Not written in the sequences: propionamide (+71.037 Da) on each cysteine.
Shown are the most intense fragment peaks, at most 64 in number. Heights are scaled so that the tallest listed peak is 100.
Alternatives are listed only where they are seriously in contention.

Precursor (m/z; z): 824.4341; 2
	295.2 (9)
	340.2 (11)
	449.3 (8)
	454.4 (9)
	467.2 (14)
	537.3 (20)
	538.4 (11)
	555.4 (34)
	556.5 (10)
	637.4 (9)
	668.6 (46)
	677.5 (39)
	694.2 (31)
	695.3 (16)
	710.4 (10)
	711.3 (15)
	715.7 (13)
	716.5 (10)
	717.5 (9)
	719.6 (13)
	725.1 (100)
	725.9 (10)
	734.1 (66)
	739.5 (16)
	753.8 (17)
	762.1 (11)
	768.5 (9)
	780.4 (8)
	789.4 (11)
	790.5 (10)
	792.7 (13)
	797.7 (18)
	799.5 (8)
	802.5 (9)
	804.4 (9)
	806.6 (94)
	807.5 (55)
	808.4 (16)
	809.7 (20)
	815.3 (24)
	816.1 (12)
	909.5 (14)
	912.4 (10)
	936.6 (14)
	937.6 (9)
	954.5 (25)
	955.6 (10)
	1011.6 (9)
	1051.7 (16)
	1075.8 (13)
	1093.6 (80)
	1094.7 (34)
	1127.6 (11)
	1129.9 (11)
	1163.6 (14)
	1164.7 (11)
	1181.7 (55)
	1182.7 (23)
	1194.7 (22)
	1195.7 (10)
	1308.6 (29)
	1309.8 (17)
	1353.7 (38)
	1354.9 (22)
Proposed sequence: ILINTPSSQGGIGDLY
Posterior probability: 0.99
Runners-up: n/a
Molecular formula: C73H118N18O25
Theoretical neutral mass: 1646.8516 Da
Precursor error: +1.3 ppm
Explained intensity: 47%
Bonds covered: 8 of 15
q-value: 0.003
Source protein: Aldehyde-alcohol dehydrogenase (adhE1, Q184F6)
Precursor neutral mass: 1646.854 Da
Residues the ladder does not order: P6-S7, S8-Q9, G11-I12, G13-D14, L15-Y16
Annotation:
ion	m/z
y2	295.2
b3	340.2
b4	454.4
y4	467.2
b5-H2O	537.3
b5	555.4
b5 M+1	556.5
y6	637.4
y7	694.2
y7 M+1	695.3
b7	739.5
y8-H2O	804.4
p-H2O^2+	815.3
y9	909.5
b9-H2O	936.6
b9-H2O M+1	937.6
b9	954.5
b9 M+1	955.6
b10	1011.6
y11	1093.6
y11 M+1	1094.7
b12-H2O	1163.6
b12-H2O M+1	1164.7
b12	1181.7
b12 M+1	1182.7
y12	1194.7
y12 M+1	1195.7
y13	1308.6
y13 M+1	1309.8
b14	1353.7
b14 M+1	1354.9

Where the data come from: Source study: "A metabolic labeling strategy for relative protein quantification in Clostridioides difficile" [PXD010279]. Sample organism: Clostridioides difficile 630. Sample conditions: strain: 630Δerm; material: cells; extract: cytosolic protein fraction; medium: brain heart infusion (BHI) complex medium; time: late exponential phase; internal standard: 15N-labelled cells grown on 15N-CDCM. For digestion, trypsin was used. Peptides were fragmented with CID and the spectra were recorded on LTQ Orbitrap Velos. Fragments were measured at unit resolution, so match them within 0.5 m/z.